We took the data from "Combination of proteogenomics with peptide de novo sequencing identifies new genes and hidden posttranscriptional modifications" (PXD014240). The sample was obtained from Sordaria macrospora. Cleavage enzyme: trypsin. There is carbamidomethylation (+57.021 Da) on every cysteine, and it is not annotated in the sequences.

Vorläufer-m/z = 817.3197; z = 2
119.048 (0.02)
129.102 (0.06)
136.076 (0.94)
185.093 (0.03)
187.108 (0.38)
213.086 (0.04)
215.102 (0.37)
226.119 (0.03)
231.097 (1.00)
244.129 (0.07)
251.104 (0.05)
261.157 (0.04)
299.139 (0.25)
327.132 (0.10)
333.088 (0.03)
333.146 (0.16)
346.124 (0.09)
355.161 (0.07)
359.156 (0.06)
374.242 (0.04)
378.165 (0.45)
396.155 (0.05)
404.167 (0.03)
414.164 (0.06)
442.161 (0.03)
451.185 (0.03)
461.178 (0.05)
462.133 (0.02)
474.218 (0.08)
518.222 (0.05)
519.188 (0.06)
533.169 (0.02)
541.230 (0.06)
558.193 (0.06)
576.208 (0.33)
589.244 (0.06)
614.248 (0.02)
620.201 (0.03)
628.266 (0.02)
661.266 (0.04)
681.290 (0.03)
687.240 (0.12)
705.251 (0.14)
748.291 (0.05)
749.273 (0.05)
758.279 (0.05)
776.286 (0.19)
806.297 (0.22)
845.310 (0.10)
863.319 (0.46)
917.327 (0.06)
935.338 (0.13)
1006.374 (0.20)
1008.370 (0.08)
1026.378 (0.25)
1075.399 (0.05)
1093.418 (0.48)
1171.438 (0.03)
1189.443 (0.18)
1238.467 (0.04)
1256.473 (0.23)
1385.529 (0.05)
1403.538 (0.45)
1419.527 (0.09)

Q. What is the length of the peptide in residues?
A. 14 amino acid residues.

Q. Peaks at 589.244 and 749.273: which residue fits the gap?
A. Measured gap 160.029 versus residue mass 160.031: a match to cysteine (C) with carbamidomethylation.

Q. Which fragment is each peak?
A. 231.097 (y2 +PD), 346.124 (y3 +D), 474.218 (y4 +K), 589.244 (y5 +D), 749.273 (y6 +C), 806.297 (y7 +G), 935.338 (y8 +E), 1006.374 (y9 +A), 1093.418 (y10 +S), 1256.473 (y11 +Y), 1419.527 (y12 +Y), 215.102 (b2 +DV), 378.165 (b3 +Y), 541.230 (b4 +Y), 628.266 (b5 +S), 1403.538 (b12), 213.086 (y2-H2O), 917.327 (y8-H2O), 1075.399 (y10-H2O), 1238.467 (y11-H2O), 681.290 (b6-H2O), 1385.529 (b12-H2O), 187.108 (a2), 244.129 (internal-DK), 251.104 (internal-YS), 299.139 (internal-YY-CO), 327.132 (internal-YY), 333.088 (internal-GCD), 359.156 (internal-DKD), 396.155 (internal-YYS-H2O), 414.164 (internal-YYS), 451.185 (internal-YSAE), 461.178 (internal-GCDK), 519.188 (internal-CDKD), 136.076 (imm(Y))

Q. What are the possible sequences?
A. DVYYSAEGCDKDPD (confident)

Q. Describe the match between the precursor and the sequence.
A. The error is -0.1 ppm relative to the theoretical m/z of 817.3198.

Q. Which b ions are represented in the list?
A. b2, b3, b4, b5 and b12.